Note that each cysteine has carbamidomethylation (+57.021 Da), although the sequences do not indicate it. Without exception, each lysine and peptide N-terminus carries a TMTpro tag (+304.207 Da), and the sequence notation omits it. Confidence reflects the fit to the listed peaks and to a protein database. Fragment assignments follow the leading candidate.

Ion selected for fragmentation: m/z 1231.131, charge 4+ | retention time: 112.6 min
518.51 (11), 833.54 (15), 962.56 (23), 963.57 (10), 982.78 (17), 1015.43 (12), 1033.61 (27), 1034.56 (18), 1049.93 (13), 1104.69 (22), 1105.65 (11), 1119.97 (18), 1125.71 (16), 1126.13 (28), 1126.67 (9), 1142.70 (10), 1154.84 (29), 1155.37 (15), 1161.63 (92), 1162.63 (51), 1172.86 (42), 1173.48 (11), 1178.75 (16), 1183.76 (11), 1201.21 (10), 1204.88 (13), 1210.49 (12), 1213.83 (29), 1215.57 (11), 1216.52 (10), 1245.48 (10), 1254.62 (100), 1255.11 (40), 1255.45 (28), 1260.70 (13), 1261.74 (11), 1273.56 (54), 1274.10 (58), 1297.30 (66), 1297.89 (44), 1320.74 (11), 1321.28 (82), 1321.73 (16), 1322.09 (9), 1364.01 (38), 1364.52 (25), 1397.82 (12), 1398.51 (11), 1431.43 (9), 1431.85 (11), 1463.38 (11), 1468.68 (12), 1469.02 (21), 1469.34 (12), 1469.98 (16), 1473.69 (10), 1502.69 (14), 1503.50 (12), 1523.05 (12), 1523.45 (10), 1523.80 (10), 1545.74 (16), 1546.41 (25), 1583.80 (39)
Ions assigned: 518.51 (y4); 962.56 (y8); 1033.61 (y9); 1104.69 (y10); 1161.63 (y11); 1260.70 (y12); 1473.69 (b19^2+); 982.78 (b19^3+); 1523.05 (b20^2+); 1154.84 (b24^3+); 1254.62 (b27^3+); 1273.56 (b28^3+); 1297.30 (b29^3+); 1431.43 (b33^3+); 1469.02 (b34^3+); 1502.69 (b35^3+); 1545.74 (b36^3+); 833.54 (y7 or b4); 1364.01 (y34^3+ or b31^3+); 963.57 (y8 M+1); 1034.56 (y9 M+1); 1105.65 (y10 M+1); 1162.63 (y11 M+1); 1261.74 (y12 M+1)
Possible identities:
1. NREELDKYWSQQIEESTTVVTTQSAEVGAAETTLTELR | 0.90
Modified residues: only the fixed ones | Molecular formula: C199[13C]14H344N52[15N]4O76 | Matched intensity: 47% | Bonds covered: 12 of 37 | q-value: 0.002 | Order taken from the database: N1-V19, T21-S24, A25-E26, E31-T33, L37-R38

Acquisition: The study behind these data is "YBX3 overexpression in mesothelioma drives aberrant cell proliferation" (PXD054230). Source organism: Homo sapiens. The sample: material: cultured cells; extract: OOPS interface (RNA-bound proteins); mixed conditions: mesothelioma patient-derived cell lines 7T, 8T, 13T and healthy primary control cells. The sample was digested using trypsin. Instrument = Orbitrap Fusion Lumos; fragmentation = CID. Fragment masses are of low resolution, good to about 0.5 m/z.